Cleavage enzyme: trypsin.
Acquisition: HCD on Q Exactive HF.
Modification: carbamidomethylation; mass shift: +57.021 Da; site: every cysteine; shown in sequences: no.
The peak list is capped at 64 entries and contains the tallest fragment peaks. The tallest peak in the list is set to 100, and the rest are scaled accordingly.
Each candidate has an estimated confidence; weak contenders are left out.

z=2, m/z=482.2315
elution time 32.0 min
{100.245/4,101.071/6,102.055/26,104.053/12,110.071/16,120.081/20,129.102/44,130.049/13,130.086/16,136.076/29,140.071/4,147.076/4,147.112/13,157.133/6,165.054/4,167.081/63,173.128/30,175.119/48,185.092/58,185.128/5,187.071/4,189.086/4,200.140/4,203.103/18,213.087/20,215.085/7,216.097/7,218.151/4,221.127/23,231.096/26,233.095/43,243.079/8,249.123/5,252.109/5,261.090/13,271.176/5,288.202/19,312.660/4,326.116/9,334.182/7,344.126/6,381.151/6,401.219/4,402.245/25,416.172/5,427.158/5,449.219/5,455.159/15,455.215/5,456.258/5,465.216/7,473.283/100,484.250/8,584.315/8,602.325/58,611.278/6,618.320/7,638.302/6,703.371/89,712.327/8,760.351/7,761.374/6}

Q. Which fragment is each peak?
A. 175.12 y1, 288.20 y2, 402.25 y3, 473.28 y4, 602.33 y5, 703.37 y6, 261.09 b2, 271.18 y2-NH3, 456.26 y4-NH3, 584.32 y5-H2O, 243.08 b2-H2O, 344.13 b3-H2O, 102.06 a1, 233.10 a2, 203.10 int(TE-CO), 213.09 int(TE-H2O), 231.10 int(TE), 104.05 Imm-M

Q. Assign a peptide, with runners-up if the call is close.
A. EMTEANLR (99%)

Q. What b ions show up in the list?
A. b2.

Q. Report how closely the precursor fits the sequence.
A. Theoretical m/z = 482.2318, thus error = -0.7 ppm.

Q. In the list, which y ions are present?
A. y1, y2, y3, y4, y5 and y6.